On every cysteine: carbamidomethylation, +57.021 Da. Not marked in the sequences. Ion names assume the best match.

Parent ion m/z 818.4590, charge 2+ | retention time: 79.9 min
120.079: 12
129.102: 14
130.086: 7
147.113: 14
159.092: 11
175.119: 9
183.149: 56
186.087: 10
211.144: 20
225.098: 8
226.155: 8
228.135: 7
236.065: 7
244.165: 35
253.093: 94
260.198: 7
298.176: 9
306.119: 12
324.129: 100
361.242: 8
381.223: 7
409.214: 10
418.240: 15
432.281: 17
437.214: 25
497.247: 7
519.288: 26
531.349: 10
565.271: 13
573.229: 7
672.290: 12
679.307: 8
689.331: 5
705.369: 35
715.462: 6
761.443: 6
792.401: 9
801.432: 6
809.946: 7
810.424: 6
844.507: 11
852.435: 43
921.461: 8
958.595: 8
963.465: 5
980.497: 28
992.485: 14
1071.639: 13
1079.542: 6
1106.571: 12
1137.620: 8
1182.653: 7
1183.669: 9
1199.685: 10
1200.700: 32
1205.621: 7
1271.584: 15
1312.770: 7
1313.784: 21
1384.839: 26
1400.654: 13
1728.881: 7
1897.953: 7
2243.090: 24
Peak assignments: b3 (324.129) | b2 (253.093) | b4 (437.214) | y4 (432.281) | b9 (992.485) | y1 (147.113) | y1-H2O (129.102) | y10 (1071.639) | b5 (565.271) | b3-H2O (306.119) | y8 (844.507) | y11 (1199.685) | y5 (531.349) | b7 (792.401) | y3 (361.242) | b6 (679.307) | b8 (921.461) | a2 (225.098) | y12 (1312.770) | precursor-NH3^2 (809.946) | y2 (260.198) | y11-NH3 (1182.653) | internal-NI (228.135) | y1-NH3 (130.086) | y7 (715.462)
Top candidate: DHAIQNIEALVATLK [0.99]
Molecular formula: C72H122N20O23
Monoisotopic mass: 1634.8992 Da
Precursor mass error: +2.6 ppm
Bonds covered: 13 of 14
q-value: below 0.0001
Residues whose order the peaks leave open: D1-H2

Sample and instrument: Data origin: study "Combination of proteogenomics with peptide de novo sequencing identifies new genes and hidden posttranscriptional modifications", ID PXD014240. The sample material stems from Sordaria macrospora. Experimental condition: strain: R19027 (wild type); genotype: wild type; genome: PRJNA391581; material: mycelium; time: 7 days; medium: BMM liquid medium; method: trypsin digestion, pH 8. Protease for the digest: trypsin.